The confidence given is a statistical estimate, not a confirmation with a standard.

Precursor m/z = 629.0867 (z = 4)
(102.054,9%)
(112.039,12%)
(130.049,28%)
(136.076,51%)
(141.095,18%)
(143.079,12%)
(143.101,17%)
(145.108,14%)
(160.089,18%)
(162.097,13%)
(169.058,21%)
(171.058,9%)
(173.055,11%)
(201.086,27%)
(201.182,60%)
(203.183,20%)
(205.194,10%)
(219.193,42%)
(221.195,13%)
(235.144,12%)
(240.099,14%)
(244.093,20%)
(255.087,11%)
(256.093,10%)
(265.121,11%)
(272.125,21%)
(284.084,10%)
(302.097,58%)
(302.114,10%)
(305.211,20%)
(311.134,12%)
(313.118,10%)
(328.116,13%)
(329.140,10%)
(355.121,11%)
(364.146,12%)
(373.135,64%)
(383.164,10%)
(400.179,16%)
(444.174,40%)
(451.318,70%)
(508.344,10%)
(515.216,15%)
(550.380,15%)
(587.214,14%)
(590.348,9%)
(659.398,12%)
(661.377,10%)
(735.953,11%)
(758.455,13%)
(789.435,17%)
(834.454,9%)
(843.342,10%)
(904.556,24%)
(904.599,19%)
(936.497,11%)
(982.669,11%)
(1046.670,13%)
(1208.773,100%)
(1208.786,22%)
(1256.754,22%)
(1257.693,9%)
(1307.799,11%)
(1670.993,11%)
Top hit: [Acetyl]-SGDAAAEQAAEYVPEK[iTRAQ8plex]VK[iTRAQ8plex]
Est. probability: 99%
PTMs: acetylation on the N-terminus, an iTRAQ 8-plex tag on K16 and an iTRAQ 8-plex tag on K18
Mass error: -3.7 ppm
Explained intensity: 43%
Source protein: Cleavage stimulation factor subunit 3 (Cstf3, Q99LI7)
Position in protein: 2-19
Residues the ladder does not order: G2-D3, E7-A9, A10-E11, Y12-V13, P14-E15
Fragment matches: y1 = 451.32; y2 = 550.38; y3 = 982.67; y5 = 1208.79; y7^2+ = 735.95; y9 = 1670.99; b1 = 130.05; b3 = 302.10; b4 = 373.14; b5 = 444.17; b6 = 515.22; b9 = 843.34; b2-H2O = 169.06; b3-H2O = 284.08; b4-H2O = 355.12; a1 = 102.05; int. GDA = 244.09; int. AAE = 272.13; int. AAEQ = 400.18; int. PEK[iTRAQ8plex] = 659.40; imm. Y = 136.08; whole tag = 305.21

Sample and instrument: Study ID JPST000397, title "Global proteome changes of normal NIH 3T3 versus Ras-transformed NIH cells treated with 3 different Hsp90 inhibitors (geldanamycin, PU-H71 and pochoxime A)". The sample originates from Mus musculus. Experimental condition: material: cultured fibroblast cells; time: 24 h treatment; medium: DMEM with 10% fetal bovine serum; mixed in run: normal NIH-3T3 and Ras-transformed NIH-3T3 cells treated with vehicle (DMSO), geldanamycin, PU-H71 or pochoxime A. For digestion, trypsin was used. Acquired on TripleTOF 5600.